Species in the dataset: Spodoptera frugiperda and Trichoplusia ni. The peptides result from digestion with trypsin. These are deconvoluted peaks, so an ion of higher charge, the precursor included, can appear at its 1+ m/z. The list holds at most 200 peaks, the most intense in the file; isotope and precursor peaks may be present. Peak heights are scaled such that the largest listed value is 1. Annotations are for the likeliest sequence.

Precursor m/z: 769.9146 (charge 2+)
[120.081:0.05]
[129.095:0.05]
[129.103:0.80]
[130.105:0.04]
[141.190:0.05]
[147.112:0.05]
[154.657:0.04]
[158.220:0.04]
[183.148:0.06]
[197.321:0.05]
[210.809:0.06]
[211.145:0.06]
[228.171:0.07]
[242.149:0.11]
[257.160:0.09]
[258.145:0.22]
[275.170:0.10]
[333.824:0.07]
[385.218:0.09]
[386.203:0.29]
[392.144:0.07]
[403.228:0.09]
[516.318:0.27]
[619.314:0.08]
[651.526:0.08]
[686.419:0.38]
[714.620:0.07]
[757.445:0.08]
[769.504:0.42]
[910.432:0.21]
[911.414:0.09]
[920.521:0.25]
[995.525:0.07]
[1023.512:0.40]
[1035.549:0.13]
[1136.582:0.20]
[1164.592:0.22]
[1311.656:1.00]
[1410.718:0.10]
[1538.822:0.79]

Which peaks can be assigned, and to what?
147.112 [y1 +K], 275.170 [y2 +Q], 403.228 [y3 +Q], 516.318 [y4 +I], 686.419 [y6 +GI], 757.445 [y7 +A], 920.521 [y8 +Y], 1035.549 [y9 +D], 1164.592 [y10 +E], 1311.656 [y11 +F], 1410.718 [y12 +V], 228.171 [b2 +KV], 619.314 [b5 +FED], 910.432 [b8 +YAG], 1023.512 [b9 +I], 1136.582 [b10 +I], 129.103 [y1-18], 257.160 [y2-18], 258.145 [y2-17], 385.218 [y3-18], 386.203 [y3-17], 211.145 [b2-17], 995.525 [a9], 1538.822 [parent], 242.149 [int IQ], 392.144 [int FED], 120.081 [immonium F], 130.105 [y1-18 isotope]

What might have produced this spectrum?
KVFEDYAGIIQQK
P(correct): 99%
Not ruled out: n/a

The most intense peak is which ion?
The peak at m/z 1311.656 is the ion y11, which here means the last 11 residues (FEDYAGIIQQK), charge 1+.